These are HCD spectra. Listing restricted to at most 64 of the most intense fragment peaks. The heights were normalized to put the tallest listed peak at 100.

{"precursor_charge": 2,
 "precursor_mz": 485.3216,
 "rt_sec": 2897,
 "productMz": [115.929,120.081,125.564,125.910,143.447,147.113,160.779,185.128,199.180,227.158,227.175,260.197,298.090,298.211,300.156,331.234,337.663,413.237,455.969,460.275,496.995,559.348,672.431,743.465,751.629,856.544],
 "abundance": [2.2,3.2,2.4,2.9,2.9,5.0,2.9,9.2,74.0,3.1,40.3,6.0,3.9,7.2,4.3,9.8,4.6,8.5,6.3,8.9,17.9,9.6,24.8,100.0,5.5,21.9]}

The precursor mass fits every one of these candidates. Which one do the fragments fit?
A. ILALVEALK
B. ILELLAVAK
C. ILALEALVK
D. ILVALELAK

The answer is ILALVEALK, option A.

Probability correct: 0.99
Peak identities: 147.113 y1 | 185.128 internal LA | 199.180 a2 | 227.175 b2 | 260.197 y2 | 298.211 b3 | 300.156 internal VEA | 331.234 y3 | 413.237 internal ALVE | 460.275 y4 | 559.348 y5 | 672.431 y6 | 743.465 y7 | 856.544 y8